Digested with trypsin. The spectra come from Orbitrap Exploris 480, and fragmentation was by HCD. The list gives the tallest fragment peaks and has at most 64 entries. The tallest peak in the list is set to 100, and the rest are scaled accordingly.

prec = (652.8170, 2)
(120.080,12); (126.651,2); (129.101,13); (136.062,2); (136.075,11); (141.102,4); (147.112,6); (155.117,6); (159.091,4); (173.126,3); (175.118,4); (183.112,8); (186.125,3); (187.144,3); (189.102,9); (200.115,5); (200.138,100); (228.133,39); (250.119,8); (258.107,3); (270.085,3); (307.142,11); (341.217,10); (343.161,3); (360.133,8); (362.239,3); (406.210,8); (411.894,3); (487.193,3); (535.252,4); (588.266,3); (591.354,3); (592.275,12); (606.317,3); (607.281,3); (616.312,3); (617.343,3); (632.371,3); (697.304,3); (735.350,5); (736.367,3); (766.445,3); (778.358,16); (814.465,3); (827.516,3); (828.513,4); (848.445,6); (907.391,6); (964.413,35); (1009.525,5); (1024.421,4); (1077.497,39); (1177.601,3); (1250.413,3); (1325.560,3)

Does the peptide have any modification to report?
Yes. Modification(s): carbamidomethylation on C10.

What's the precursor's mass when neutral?
It comes to 1303.619 Da, via (m/z − 1.00728) × 2.

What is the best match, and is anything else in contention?
NILGEWGEVC[+57.0215]K
Chance of being right: 0.99

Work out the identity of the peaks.
y1-H2O+	129.101
y1+	147.112
W immonium	159.091
a2+	200.138
b2+	228.133
y2+	307.142
b3+	341.217
y3+	406.210
y4+	535.252
y5+	592.275
y6+	778.358
y7+	907.391
y8+	964.413
y9+	1077.497

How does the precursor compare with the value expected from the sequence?
Calc. m/z 652.8188, error -2.8 ppm.

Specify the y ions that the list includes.
y1, y2, y3, y4, y5, y6, y7, y8 and y9.

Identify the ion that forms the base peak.
The peak at m/z 200.138 is a2+: the first 2 residues (NI), charge 1+, minus CO.